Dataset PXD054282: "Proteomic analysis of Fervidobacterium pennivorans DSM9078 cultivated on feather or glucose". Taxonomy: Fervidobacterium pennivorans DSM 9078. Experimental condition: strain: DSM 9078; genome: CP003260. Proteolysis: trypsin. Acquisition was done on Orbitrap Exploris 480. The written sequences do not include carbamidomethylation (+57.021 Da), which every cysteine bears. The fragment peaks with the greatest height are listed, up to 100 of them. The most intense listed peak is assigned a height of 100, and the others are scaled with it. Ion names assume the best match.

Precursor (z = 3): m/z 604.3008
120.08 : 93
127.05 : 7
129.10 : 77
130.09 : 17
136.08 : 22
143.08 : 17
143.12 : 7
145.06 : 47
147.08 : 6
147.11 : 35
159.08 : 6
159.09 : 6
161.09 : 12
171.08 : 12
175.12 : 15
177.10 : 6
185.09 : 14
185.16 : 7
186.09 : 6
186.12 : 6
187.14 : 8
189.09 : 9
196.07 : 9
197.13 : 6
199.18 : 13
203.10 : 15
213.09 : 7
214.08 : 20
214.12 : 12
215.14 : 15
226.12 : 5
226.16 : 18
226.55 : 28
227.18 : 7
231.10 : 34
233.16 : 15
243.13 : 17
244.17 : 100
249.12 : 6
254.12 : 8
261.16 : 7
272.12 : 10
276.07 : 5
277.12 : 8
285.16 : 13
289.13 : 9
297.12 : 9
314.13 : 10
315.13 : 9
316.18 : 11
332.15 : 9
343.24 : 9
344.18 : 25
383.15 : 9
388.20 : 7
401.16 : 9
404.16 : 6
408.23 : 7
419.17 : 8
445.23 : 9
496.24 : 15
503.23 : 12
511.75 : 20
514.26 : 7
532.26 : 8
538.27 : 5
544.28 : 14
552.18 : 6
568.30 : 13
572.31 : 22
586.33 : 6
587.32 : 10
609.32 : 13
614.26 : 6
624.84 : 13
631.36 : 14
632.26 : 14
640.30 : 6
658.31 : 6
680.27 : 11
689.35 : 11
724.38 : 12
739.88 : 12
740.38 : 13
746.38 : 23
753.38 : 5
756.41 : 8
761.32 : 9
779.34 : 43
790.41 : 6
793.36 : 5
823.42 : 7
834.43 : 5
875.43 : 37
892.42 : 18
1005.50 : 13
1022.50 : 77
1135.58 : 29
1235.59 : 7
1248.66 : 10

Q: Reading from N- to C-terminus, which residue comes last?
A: Lysine, symbol K.

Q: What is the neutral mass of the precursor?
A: 1809.881 Da. Working: subtract the proton mass 1.00728 from the m/z, then multiply by 3.

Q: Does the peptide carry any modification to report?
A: No reportable modification.

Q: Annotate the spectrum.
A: imm. F at 120.08 | b2-18 at 127.05 | y1-18 at 129.10 | y1-17 at 130.09 | b2 at 145.06 | y1 at 147.11 | internal-ST-28 at 161.09 | internal-ST-18 at 171.08 | internal-TT-18 at 185.09 | internal-ST at 189.09 | internal-VP at 197.13 | internal-TT at 203.10 | internal-TE-18 at 213.09 | b3-18 at 214.08 | y2-18 at 226.16 | internal-TE at 231.10 | internal-IF-28 at 233.16 | internal-EL at 243.13 | y2 at 244.17 | internal-FE-28 at 249.12 | internal-IF at 261.16 | internal-DC at 276.07 | internal-FE at 277.12 | internal-CK at 289.13 | internal-TTE-18 at 314.13 | b4-18 at 315.13 | y5^2+ at 316.18 | internal-TTE at 332.15 | y3 at 343.24 | internal-TEL at 344.18 | internal-DCK at 404.16 | internal-STTE at 419.17 | internal-TTEL at 445.23 | internal-DCKV at 503.23 | y8^2+ at 511.75 | internal-FEDC at 552.18 | y9^2+ at 568.30 | y10^2+ at 624.84 | y5 at 631.36 | b7-18 at 658.31 | y11^2+ at 689.35 | y12^2+ at 739.88 | y12^2+ isotope at 740.38 | y6 at 746.38 | y13^2+ at 790.41 | y7 at 875.43 | y8 at 1022.50 | y9 at 1135.58 | y10 at 1248.66

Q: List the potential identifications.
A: GSSTTELIFEDCKVPK
Probability correct: 99%
Lower-ranked matches: none